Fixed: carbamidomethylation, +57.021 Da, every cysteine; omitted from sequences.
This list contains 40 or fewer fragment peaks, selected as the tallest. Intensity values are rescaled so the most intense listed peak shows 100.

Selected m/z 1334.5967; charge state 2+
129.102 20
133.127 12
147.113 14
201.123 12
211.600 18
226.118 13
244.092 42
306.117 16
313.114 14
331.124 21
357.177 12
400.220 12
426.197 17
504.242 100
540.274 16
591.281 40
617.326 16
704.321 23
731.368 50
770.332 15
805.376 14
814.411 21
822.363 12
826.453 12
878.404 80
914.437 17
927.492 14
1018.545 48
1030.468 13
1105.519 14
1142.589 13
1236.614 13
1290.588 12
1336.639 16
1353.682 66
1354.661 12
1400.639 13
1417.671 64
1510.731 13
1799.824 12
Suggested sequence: SSSSLGNATSDEDPNTNIM(+15.99)NINENK
Probability correct: 90%
Modified residues: oxidation on M19
Elemental formula: C104H170N32O48S
Error: +8.3 ppm
Explained intensity: 63%
Bond coverage: 8 of 24
Protein: Cell division cycle-associated protein 2 (CDCA2, Q69YH5)
Position in protein: 665-689
Species: Homo sapiens
Observed mass: 2667.179 Da
Assigned peaks: y1-18 = 129.102 | y1 = 147.113 | SL internal = 201.123 | b3-18 = 244.092 | b4-18 = 331.124 | INE internal = 357.177 | y4 = 504.242 | PNTNI internal = 540.274 | y5 = 617.326 | b8 = 704.321 | y6 = 731.368 | b9 = 805.376 | y7-64 = 814.411 | y14-18^2 = 822.363 | y7 = 878.404 | y8-64 = 927.492 | y12-64 = 1353.682 | y12-17 = 1400.639 | y12 = 1417.671

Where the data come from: Sample from Homo sapiens. The sample: material: T lymphocyte nuclei; extract: TiO2 phosphopeptide enrichment; silac mix: resting vs IL-2 stimulated 5 min. The proteins had been digested by trypsin. The experiment used HCD for fragmentation.